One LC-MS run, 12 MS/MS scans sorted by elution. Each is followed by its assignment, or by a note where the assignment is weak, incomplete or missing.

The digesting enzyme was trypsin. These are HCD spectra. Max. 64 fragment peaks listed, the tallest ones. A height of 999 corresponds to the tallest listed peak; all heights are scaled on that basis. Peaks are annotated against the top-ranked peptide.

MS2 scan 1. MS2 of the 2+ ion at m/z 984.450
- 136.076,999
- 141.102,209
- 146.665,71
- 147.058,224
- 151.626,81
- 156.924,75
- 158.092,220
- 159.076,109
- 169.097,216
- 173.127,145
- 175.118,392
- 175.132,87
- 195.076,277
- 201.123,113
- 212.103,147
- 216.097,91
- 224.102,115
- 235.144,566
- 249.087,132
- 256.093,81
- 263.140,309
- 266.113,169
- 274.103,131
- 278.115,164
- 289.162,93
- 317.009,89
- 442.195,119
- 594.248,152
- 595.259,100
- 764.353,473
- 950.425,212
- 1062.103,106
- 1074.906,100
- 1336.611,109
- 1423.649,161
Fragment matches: imm(Y) = 136.076; int. PA-28 = 141.102; y1-17 = 158.092; int. AS = 159.076; int. PA = 169.097; int. SI-28 = 173.127; y1 = 175.118; int. SI = 201.123; int. NP = 212.103; int. ASG = 216.097; a2 = 235.144; int. SGE-18 = 256.093; b2 = 263.140; int. SGE = 274.103; int. YN = 278.115; y3 = 289.162; int. PASGE = 442.195; y5 = 594.248; y7 = 764.353; y9 = 950.425; y13 = 1336.611; y14 = 1423.649
Hits:
#1 VYNPASGESIADVAC[Propionamide]MGGR (prob. 35%)
#2 other (prob. 65%)
Neutral mass: 1966.885 Da

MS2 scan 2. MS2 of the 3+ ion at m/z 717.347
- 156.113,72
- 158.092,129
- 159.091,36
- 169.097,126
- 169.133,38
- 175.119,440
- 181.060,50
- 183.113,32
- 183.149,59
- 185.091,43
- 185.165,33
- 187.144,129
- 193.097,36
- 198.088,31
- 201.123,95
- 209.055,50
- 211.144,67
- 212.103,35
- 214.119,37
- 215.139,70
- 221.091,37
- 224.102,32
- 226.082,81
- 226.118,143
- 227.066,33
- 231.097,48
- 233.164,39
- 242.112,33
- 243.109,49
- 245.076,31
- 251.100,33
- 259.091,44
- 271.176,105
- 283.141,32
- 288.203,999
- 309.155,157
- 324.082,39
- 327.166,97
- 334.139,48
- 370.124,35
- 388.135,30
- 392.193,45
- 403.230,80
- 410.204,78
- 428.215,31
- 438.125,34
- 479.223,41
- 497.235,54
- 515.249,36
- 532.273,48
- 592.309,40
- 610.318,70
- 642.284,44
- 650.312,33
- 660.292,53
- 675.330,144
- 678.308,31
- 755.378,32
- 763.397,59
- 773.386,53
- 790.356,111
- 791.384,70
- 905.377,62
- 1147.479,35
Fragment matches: y1-17 = 158.092; int. PA = 169.097; y1 = 175.119; a2 = 183.149; b2 = 211.144; int. VN = 214.119; int. PAG = 226.118; int. ED-18 = 227.066; int. DE[Methyl]-28 = 231.097; int. NQ = 243.109; int. ED = 245.076; int. SY = 251.100; int. DE[Methyl] = 259.091; y2-17 = 271.176; y2 = 288.203; int. PAGT = 327.166; int. DE[Methyl]E-18 = 370.124; int. DE[Methyl]E = 388.135; y3 = 403.230; int. PAGTT = 428.215; y4-17 = 515.249; y4 = 532.273; b7-18 = 610.318; y5 = 675.330; b8-18 = 773.386; y6 = 790.356; y7 = 905.377; y9 = 1147.479
Hits:
#1 IPAGTTSYLVNQDDE[Methyl]EDLR (prob. 45%)
#2 LPAGTTSYLVNQDDE[Methyl]EDLR (prob. 45%)
Neutral mass: 2149.019 Da

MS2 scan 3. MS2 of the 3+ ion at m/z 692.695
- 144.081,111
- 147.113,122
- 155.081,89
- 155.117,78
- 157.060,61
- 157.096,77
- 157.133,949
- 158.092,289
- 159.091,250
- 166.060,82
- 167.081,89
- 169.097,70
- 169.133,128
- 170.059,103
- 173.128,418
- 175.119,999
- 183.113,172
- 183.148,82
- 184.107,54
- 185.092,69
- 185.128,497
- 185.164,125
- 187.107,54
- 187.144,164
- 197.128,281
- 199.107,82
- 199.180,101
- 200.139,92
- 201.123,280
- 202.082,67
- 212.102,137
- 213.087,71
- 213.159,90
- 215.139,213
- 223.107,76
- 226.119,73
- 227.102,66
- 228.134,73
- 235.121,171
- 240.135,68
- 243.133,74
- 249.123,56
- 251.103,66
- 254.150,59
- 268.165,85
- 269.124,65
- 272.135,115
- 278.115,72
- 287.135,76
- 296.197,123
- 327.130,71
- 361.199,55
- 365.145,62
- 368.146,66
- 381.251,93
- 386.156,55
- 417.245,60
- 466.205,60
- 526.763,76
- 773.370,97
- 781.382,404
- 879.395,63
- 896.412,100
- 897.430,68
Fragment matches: a2 = 157.133; y1-17 = 158.092; y1 = 175.119; b2 = 185.128; y2-17 = 287.135; int. PND = 327.130; int. SYN = 365.145; b4-18 = 381.251; y3 = 417.245; y8^2 = 526.763; y6 = 781.382; y7 = 896.412
Hits:
#1 AILTVLSPNDRN[Deamidated]SYNLER (prob. 65%)
#2 AILTVLSPNDRNSYN[Deamidated]LER (prob. 10%)
#3 other (prob. 25%)
Neutral mass: 2075.063 Da

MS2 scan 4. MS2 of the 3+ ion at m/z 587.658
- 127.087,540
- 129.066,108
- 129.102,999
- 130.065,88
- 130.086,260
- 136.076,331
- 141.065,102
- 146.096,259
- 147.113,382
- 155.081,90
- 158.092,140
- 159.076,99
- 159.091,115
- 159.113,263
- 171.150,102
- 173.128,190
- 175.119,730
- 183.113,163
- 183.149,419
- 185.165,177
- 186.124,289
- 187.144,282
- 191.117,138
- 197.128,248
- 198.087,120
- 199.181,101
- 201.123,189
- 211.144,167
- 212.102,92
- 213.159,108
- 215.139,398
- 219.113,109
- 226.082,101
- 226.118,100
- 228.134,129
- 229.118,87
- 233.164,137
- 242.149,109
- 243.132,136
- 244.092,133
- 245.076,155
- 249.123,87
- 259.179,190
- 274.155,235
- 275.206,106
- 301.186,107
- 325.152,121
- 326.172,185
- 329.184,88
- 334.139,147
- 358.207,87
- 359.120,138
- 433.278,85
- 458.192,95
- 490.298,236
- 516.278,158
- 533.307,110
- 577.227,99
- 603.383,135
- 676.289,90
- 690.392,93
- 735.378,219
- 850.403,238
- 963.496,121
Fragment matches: no ion series assigned
Hits: unknown
Neutral mass: 1759.952 Da

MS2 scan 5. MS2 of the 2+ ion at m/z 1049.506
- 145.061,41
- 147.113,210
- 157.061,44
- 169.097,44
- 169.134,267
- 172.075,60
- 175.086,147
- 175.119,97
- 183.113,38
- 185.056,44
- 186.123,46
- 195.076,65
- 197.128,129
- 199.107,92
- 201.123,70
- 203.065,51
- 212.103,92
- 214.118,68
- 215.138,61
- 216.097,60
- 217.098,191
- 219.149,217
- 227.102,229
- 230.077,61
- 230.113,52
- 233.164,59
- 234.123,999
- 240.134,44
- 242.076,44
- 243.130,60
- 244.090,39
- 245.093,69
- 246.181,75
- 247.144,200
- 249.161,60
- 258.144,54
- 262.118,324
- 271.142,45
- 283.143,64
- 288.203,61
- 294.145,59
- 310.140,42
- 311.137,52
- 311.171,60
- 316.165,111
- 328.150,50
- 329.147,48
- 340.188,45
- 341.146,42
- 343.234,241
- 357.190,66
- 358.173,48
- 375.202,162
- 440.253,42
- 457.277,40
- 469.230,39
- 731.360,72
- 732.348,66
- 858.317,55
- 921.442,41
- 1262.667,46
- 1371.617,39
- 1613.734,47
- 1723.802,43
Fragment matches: y1 = 147.113; a2 = 234.123; int. LSG-18 = 240.134; b2-17 = 245.093; y2 = 246.181; int. LSG = 258.144; b2 = 262.118; int. NPV = 311.171; int. DNV = 329.147; int. ENP = 341.146; y3 = 343.234; b3-18 = 357.190; b3-17 = 358.173; b3 = 375.202; y4-17 = 440.253; y4 = 457.277; b8 = 858.317; y16 = 1723.802
Hits:
#1 NFLSGSDDNVISQIENPVK, carrying a sodium ion in place of a proton (+21.982 Da) at an undetermined site (prob. 40%)
#2 other (prob. 60%)
Neutral mass: 2096.997 Da

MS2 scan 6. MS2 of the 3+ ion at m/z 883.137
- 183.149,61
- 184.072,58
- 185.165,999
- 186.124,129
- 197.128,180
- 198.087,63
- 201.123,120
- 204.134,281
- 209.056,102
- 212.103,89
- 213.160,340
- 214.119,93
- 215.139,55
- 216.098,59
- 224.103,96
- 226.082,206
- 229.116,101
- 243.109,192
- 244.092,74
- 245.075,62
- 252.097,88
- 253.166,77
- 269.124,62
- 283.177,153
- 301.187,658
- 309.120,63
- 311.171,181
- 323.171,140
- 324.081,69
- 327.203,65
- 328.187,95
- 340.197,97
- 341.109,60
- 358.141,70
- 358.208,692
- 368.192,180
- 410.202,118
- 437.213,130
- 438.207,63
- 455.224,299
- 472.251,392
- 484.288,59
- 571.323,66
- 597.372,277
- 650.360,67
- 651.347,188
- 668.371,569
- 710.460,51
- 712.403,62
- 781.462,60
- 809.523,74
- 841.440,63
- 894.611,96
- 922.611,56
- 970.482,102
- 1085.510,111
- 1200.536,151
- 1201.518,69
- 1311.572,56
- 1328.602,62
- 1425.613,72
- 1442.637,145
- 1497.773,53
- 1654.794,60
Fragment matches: a2 = 185.165; y2-18 = 186.124; int. PV = 197.128; int. DL-28 = 201.123; y2 = 204.134; int. GPG = 212.103; b2 = 213.160; int. VN = 214.119; int. QD-28 = 216.098; int. DL = 229.116; int. NQ = 243.109; int. QD = 244.092; int. DE = 245.075; int. NGP = 269.124; y3-18 = 283.177; y3 = 301.187; int. PVN = 311.171; b3 = 327.203; int. LVD = 328.187; y4-18 = 340.197; y4 = 358.208; int. PVNG = 368.192; y5-17 = 455.224; y5 = 472.251; int. RLVD = 484.288; y6 = 571.323; y7-17 = 651.347; y7 = 668.371; y8 = 781.462; b14 = 1654.794
Hits:
#1 LVNQDDEEDLRLVDLVIPVNGPGK (prob. 90%)
Cleavages seen: 10 of 23
Neutral mass: 2646.389 Da
Order not fixed by the main ion series: L1-V2, Q4-D14, L15-V16, G23-K24

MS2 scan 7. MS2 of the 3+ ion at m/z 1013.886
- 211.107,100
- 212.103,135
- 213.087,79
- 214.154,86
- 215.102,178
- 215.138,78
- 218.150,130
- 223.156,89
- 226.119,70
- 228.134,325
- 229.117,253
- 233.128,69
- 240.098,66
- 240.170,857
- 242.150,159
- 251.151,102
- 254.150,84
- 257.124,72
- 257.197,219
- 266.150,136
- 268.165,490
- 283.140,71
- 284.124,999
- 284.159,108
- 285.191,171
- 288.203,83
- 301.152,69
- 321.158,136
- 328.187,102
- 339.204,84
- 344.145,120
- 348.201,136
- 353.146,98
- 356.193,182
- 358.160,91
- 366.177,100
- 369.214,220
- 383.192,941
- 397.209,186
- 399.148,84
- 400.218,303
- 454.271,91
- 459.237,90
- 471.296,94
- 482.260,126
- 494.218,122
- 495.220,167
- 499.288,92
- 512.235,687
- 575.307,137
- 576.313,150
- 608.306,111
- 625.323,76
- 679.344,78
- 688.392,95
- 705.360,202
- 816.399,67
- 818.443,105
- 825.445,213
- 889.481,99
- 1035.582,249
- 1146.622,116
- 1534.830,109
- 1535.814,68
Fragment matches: y2 = 218.150; a2 = 257.197; int. VSP-18 = 266.150; b2-17 = 268.165; int. NSV-18 = 283.140; int. PAD = 284.124; int. VSP = 284.159; b2 = 285.191; int. NSV = 301.152; int. LDV = 328.187; int. QPI = 339.204; int. DID = 344.145; int. PIH = 348.201; int. IDE = 358.160; int. HID = 366.177; b3-17 = 383.192; int. PADI = 397.209; b3 = 400.218; a4 = 471.296; b4-17 = 482.260; int. HIDE = 495.220; b4 = 499.288; int. PADID = 512.235; y5 = 575.307; int. PIHID = 576.313; int. PADIDI = 625.323; y6 = 688.392; int. PIHIDE = 705.360; y7 = 825.445; b17^2 = 889.481; y9 = 1035.582; b11-18 = 1146.622; y14 = 1534.830
Hits:
#1 K[Carbamyl]LDVVSPVPADIDIANSVQPIHIDEIAK (prob. 40%)
#2 other (prob. 60%)
Neutral mass: 3038.636 Da

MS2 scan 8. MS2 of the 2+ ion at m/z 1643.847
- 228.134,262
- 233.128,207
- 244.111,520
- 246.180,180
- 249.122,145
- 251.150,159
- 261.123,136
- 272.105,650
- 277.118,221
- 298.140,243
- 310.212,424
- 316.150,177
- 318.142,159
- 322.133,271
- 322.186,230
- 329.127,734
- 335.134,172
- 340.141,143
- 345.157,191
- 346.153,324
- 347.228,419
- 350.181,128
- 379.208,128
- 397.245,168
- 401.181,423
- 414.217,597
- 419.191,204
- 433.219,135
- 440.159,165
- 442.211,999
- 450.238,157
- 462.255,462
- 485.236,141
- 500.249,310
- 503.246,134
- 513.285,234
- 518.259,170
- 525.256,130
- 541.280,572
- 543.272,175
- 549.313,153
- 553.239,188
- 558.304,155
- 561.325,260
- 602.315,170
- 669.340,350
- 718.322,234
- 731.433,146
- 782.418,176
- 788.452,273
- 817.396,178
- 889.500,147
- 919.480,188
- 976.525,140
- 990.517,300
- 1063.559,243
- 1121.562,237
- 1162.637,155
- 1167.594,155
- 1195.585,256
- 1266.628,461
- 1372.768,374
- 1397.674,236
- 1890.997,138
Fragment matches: int. GGL = 228.134; y2 = 246.180; a2 = 249.122; b2 = 277.118; int. VDT-18 = 298.140; int. VPI = 310.212; int. VDT = 316.150; int. PYG = 318.142; int. LHA = 322.186; int. PC[Propionamide]G = 329.127; int. HAM = 340.141; int. C[Propionamide]GL = 345.157; y3 = 347.228; int. QLH = 379.208; int. PIVS = 397.245; int. PYGT = 419.191; int. PC[Propionamide]GL = 442.211; y4 = 462.255; int. PYGTV = 518.259; int. PC[Propionamide]GLV = 541.280; y5 = 561.325; int. PC[Propionamide]GLVQ = 669.340; b6 = 718.322; y7 = 731.433; y8 = 788.452; b7 = 817.396; y9 = 889.500; y10 = 976.525; y11 = 1063.559; y12 = 1162.637; a10 = 1167.594; b10 = 1195.585; b11 = 1266.628; y14 = 1372.768; b12 = 1397.674
Hits:
#1 FEPC[Propionamide]GLVQLHAMPYGTVPIVSSTGGLVDTVK (prob. 70%)
#2 other (prob. 30%)
Neutral mass: 3285.679 Da

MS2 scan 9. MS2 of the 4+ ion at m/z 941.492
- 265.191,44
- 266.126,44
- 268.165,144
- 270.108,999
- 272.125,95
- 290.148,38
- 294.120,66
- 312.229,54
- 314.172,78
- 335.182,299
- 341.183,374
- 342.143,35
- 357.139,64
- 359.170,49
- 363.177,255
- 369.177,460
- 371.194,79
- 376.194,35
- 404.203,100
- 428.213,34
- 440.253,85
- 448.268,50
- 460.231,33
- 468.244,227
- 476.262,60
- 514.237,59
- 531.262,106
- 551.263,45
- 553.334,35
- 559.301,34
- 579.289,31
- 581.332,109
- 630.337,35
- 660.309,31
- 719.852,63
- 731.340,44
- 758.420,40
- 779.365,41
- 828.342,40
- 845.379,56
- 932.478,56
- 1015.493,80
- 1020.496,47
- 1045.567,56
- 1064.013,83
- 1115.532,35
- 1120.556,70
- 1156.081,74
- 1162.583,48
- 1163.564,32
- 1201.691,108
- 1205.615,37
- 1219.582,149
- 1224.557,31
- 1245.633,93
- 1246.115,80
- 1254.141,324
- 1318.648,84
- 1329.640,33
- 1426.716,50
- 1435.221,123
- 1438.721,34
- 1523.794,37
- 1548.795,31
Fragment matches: no ion series assigned
Hits: unidentified
Neutral mass: 3761.939 Da

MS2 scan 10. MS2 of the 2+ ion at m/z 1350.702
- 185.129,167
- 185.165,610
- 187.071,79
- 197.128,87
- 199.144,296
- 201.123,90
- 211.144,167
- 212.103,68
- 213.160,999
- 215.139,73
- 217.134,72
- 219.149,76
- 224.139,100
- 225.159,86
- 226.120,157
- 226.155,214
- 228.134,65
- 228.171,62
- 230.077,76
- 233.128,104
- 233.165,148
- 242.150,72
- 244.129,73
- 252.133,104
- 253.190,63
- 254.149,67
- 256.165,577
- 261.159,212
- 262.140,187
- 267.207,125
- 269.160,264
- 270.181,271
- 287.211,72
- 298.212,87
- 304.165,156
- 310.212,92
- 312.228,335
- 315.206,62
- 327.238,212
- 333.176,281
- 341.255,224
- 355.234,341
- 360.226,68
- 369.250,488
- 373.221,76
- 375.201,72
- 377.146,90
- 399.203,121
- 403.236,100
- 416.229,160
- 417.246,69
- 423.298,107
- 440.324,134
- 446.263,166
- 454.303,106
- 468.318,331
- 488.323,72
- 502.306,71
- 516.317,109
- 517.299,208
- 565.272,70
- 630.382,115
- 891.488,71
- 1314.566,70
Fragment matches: a2 = 185.165; b2 = 213.160; y2-18 = 244.129; int. VVG = 256.165; y2 = 262.140; int. VVV = 298.212; int. GVF = 304.165; b3 = 312.228; y3 = 333.176; int. VVVG = 355.234; int. LALA = 369.250; int. NFL = 375.201; int. DNF = 377.146; int. VGVF = 403.236; int. FPK[Carbamyl] = 416.229; a5 = 440.324; y4 = 446.263; b5 = 468.318; y5 = 517.299; y6 = 630.382; y8 = 891.488
Hits:
#1 IVVVGVFPK[Carbamyl]FSGEEYDNFLALADK (prob. 35%)
#2 other (prob. 65%)
Neutral mass: 2699.389 Da

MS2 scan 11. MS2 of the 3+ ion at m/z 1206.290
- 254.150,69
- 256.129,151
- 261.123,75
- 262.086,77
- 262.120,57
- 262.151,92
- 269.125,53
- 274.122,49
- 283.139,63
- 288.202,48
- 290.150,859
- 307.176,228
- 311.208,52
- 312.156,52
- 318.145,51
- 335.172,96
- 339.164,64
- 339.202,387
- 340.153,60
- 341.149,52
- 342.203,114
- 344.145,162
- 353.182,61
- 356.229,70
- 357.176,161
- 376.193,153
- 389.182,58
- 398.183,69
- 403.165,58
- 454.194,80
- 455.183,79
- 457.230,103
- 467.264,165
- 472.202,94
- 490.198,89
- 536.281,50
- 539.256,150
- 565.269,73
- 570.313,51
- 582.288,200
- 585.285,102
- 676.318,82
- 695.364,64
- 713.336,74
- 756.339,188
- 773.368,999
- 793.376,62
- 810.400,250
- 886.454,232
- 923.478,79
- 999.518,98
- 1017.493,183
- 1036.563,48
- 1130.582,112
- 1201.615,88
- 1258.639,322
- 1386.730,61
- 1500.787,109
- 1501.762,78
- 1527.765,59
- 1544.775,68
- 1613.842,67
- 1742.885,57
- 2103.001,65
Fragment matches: y2 = 262.151; int. PQL = 339.202; int. LDI = 342.203; int. DLD = 344.145; int. LQD = 357.176; y3 = 376.193; int. PHY = 398.183; int. DLDI = 457.230; int. PQLQ = 467.264; int. QDLD = 472.202; y4 = 539.256; int. PQLQD = 582.288; y5 = 676.318; y6-17 = 756.339; y6 = 773.368; y7 = 886.454
Hits:
#1 KNPQLQDLDIFVNYVEIKEGSLWLPHYNSR picked at isotope +1 (prob. 40%)
#2 KN[Deamidated]PQLQDLDIFVNYVEIKEGSLWLPHYNSR (prob. 10%)
#3 other (prob. 50%)
Neutral mass: 3615.848 Da (M+1 peak)

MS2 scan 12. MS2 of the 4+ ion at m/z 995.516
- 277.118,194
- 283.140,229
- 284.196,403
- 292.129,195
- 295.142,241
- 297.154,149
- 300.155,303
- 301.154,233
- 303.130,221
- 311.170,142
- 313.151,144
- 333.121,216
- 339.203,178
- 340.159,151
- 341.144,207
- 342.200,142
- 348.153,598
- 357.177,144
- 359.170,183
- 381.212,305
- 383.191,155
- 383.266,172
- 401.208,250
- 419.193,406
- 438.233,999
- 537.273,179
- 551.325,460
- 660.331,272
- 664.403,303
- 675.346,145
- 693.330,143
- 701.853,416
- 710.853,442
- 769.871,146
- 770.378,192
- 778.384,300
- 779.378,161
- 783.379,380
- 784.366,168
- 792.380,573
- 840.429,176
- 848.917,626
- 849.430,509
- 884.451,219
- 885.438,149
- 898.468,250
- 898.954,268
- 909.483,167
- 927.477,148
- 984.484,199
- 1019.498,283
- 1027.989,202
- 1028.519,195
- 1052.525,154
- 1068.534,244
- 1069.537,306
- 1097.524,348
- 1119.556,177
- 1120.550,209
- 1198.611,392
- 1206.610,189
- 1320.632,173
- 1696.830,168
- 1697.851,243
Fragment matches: int. FE = 277.118; int. LLG = 284.196; int. GFS = 292.129; int. LAD = 300.155; int. TSN = 303.130; int. SNM = 333.121; int. DII = 342.200; b3 = 348.153; y3 = 381.212; b4 = 419.193; y4 = 438.233; y5 = 551.325; b12^2 = 660.331; y6 = 664.403; b13-18^2 = 701.853; b13^2 = 710.853; b14-18^2 = 783.379; b14^2 = 792.380; b15^2 = 848.917; b16^2 = 898.468; y8 = 909.483; b26^3 = 927.477; b18^2 = 984.484; b19-17^2 = 1019.498; b19^2 = 1027.989; b10 = 1068.534; b10+i = 1069.537; b21-17^2 = 1119.556; y11 = 1198.611; b15 = 1696.830
Hits:
#1 AFEALNTHLAHNTYLVGDSVTLADIITTSNMLLGFSK picked at isotope +1 (prob. 90%)
Cleavages seen: 16 of 36
Neutral mass: 3978.035 Da (M+1 peak)
Order not fixed by the main ion series: A1-E3, L5-A10, H11-N12, G17-D18, V20-I26, T27-S29, N30-M31, F35-K37